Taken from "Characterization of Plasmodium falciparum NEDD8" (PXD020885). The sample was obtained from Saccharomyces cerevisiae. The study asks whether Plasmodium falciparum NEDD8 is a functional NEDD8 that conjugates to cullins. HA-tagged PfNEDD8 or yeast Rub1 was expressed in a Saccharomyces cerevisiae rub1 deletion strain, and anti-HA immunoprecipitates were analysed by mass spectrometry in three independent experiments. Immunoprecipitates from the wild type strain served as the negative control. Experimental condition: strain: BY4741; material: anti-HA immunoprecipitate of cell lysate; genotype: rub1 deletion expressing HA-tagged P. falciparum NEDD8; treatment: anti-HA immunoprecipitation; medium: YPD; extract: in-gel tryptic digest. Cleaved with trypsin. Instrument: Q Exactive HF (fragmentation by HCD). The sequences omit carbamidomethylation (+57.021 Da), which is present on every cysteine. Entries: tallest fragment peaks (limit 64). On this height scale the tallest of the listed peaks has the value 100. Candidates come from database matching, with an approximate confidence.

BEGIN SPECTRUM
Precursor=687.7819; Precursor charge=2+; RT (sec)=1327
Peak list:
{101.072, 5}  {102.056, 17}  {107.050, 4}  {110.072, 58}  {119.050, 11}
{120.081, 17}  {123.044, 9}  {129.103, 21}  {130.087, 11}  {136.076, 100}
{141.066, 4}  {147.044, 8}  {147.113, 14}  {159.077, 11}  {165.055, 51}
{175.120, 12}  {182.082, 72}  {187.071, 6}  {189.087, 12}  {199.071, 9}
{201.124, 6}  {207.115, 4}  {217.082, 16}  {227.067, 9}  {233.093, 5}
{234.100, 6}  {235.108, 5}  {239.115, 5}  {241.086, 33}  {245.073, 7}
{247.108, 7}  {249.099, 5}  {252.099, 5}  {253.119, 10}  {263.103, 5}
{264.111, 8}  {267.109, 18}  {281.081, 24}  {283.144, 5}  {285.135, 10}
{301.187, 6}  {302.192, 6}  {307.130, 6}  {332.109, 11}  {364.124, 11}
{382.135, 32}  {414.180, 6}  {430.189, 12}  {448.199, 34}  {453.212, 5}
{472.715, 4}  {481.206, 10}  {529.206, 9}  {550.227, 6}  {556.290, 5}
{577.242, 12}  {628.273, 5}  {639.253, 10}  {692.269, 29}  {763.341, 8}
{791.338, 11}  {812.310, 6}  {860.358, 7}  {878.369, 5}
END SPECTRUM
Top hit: YFHEDVSEDAY (99%)
Elemental formula: C62H79N13O23 | Theoretical neutral mass: 1373.5412 Da | Bonds covered: 7 of 10 | Protein match: Sulfite reductase [NADPH] subunit beta (MET5, P47169) | Precursor neutral mass: 1373.549 Da | Residues whose order the peaks leave open: Y1-H3, E8-D9
Fragment matches:
m/z 136.076: imm. Y
m/z 182.082: y(1)+
m/z 110.072: imm. H
m/z 448.199: b(3)+
m/z 382.135: internal HED
m/z 692.269: b(5)+
m/z 267.109: internal HE
m/z 102.056: imm. E
m/z 120.081: imm. F
m/z 217.082: internal SE
m/z 430.189: b(3)-H2O+
m/z 577.242: b(4)+
m/z 189.087: internal SE-CO
m/z 159.077: internal DA-CO
m/z 791.338: b(6)+
m/z 364.124: internal HED-H2O
m/z 332.109: internal SED
m/z 481.206: internal HEDV
m/z 253.119: y(2)+
m/z 285.135: internal FH
m/z 529.206: internal FHED
m/z 199.071: internal SE-H2O
m/z 763.341: a(6)+
m/z 860.358: b(7)-H2O+
m/z 414.180: internal FHE
m/z 187.071: internal DA
m/z 235.108: y(2)-H2O+
m/z 239.115: internal HE-CO
m/z 249.099: internal HE-H2O
m/z 283.144: a(2)+
m/z 878.369: b(7)+